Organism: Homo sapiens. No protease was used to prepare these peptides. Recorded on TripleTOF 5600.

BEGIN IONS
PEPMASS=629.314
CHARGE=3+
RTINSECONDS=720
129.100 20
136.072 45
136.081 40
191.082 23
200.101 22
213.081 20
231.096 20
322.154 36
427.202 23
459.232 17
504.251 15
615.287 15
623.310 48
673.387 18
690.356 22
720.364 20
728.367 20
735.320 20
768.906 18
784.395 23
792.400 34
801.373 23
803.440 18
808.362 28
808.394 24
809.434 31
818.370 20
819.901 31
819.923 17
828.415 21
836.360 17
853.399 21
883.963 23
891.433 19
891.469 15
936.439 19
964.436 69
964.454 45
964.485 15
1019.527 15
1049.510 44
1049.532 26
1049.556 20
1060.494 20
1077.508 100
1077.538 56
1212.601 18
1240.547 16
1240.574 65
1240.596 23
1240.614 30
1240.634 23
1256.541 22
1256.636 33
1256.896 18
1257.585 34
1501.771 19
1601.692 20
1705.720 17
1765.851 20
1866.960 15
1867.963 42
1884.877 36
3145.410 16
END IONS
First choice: YWDRNTQIYKAQAQT [99%]
PTMs: none
Monoisotopic mass: 1884.9119 Da
Intensity explained: 42%
Backbone bonds with an ion: 10 of 14
Species: Homo sapiens
Observed mass: 1884.920 Da
Residues whose order the peaks leave open: Y1-W2, D3-N5, K10-A11
Peak annotations: 136.07 is a(1), 231.10 is y(2)-NH3, 322.15 is a(2), 623.31 is p-H2O+++, 720.36 is b(11)++, 735.32 is b(5), 768.91 is y(13)++, 784.40 is b(12)++, 792.40 is y(7)-NH3, 809.43 is y(7), 818.37 is b(6)-H2O, 819.90 is b(13)++, 836.36 is b(6), 853.40 is y(14)-NH3++, 883.96 is b(14)++, 936.44 is a(7), 964.44 is b(7), 1049.53 is a(8), 1060.49 is b(8)-NH3, 1077.51 is b(8), 1212.60 is a(9), 1240.57 is b(9)